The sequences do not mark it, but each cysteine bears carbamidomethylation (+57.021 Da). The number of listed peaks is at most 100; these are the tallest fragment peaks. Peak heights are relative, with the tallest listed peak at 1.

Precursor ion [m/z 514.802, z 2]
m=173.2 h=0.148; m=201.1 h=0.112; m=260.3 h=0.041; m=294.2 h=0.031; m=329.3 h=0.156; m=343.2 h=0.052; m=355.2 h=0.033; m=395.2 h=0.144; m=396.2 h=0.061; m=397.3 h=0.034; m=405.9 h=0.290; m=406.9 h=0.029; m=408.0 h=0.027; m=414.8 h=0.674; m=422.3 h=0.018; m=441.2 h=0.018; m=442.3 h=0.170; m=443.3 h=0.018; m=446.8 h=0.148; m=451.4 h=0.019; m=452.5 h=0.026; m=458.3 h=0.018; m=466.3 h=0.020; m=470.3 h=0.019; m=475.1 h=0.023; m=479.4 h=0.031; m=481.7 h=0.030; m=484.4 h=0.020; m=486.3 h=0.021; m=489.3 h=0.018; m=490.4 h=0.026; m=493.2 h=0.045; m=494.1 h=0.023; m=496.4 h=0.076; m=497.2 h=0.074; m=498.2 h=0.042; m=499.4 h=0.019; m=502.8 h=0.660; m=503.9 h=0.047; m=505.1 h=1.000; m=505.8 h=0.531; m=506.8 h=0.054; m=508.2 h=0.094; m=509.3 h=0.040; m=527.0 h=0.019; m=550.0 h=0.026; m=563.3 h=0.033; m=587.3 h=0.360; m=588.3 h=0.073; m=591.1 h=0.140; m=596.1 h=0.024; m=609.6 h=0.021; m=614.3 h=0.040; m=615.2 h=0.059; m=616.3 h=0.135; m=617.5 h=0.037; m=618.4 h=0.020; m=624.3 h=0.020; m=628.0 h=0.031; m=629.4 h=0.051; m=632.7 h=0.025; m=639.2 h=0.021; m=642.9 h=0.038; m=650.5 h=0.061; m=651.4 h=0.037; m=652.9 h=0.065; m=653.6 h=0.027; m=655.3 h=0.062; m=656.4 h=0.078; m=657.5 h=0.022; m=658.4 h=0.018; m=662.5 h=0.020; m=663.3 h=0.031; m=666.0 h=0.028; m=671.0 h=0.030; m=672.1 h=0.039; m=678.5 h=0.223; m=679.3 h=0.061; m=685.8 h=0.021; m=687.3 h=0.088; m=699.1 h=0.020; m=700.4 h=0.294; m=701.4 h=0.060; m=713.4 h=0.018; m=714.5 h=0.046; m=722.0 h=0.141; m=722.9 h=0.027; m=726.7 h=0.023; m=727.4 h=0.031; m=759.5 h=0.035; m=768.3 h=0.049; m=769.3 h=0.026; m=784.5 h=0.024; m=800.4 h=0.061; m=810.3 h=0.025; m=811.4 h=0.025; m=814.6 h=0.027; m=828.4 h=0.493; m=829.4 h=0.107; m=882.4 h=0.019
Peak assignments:
- y2 +IK, 260.3
- y5 +PET, 587.3
- y6 +L, 700.4
- y7 +Q, 828.4
- y7++, 414.8
- b2 +SI, 201.1
- b3 +Q, 329.3
- b4 +L, 442.3
- b8, 882.4
- y3-H2O, 343.2
- y7-H2O++, 405.9
- a2, 173.2
- b4 iso1, 443.3
- y5 iso1, 588.3
- y6 iso1, 701.4
- y7 iso1, 829.4
Shortlist:
#1 SIQLPETIK: 99%
Mods: none; Elemental formula: C46H81N11O15; Monoisotopic mass: 1027.5914 Da; Matched intensity: 35%; Residues the ladder does not order: S1-I2, P5-T7

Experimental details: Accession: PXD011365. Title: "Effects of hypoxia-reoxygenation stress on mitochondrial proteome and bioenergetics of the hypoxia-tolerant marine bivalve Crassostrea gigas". Origin (species): Magallana gigas. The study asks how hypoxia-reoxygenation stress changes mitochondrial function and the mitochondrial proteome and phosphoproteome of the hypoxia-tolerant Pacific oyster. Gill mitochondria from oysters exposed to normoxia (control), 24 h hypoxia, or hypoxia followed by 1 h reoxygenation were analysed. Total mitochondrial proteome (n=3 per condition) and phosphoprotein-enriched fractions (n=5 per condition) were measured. Recorded for this sample: material: gill mitochondria; extract: phosphoprotein-enriched mitochondrial proteins. The protease used was trypsin. Fragments were measured at unit resolution, so match them within 0.5 m/z.